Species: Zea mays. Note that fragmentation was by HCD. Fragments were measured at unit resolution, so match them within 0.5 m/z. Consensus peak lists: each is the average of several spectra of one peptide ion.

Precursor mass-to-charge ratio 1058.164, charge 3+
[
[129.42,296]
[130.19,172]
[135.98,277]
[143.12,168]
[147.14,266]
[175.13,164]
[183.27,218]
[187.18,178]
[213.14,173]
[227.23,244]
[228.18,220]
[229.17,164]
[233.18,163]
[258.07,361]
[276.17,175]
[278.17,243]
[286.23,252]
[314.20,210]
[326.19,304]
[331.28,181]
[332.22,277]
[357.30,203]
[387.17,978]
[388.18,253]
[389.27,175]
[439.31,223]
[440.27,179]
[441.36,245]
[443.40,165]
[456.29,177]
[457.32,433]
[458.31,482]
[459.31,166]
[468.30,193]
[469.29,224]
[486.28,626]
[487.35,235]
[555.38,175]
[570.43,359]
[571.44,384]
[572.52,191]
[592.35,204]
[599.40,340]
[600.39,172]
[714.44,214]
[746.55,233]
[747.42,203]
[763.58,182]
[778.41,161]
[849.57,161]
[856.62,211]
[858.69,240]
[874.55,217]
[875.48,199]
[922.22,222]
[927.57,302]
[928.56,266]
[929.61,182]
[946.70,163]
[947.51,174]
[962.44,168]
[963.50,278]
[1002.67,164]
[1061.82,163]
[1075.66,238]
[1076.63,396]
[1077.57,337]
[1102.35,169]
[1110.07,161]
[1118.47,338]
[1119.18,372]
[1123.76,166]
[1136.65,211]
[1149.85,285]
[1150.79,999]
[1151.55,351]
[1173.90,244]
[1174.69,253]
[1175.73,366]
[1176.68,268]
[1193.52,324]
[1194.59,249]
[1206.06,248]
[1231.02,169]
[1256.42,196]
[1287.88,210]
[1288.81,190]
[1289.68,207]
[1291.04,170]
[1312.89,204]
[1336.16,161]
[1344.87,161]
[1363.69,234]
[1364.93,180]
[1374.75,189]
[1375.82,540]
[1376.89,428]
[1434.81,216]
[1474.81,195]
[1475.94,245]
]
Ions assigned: {"147.14": "y1 +K", "278.17": "y2 +M", "592.35": "y5 +NSI", "927.57": "y8 +ATY", "1193.52": "y10 +HE", "1363.69": "y12 +GI", "1434.81": "y13 +A", "1287.88": "y23^2", "258.07": "b2 +C(cam)P", "387.17": "b3 +E", "486.28": "b4 +V", "599.40": "b5 +L", "746.55": "b6 +F", "874.55": "b7 +Q", "1375.82": "b12", "1123.76": "b20^2", "1289.68": "y11-NH3", "468.30": "b4-H2O", "458.31": "a4", "388.18": "b3 M+1", "487.35": "b4 M+1", "600.39": "b5 M+1", "1194.59": "y10 M+1", "1376.89": "b12 M+1"}
Peptide: C(cam)PEVLFQPSFIGM(ox)ESAGIHEATYNSIMK
P(correct): 99%
Molecular formula: C140H214N34O44S3
Matched intensity: 30%
Bonds covered: 14 of 27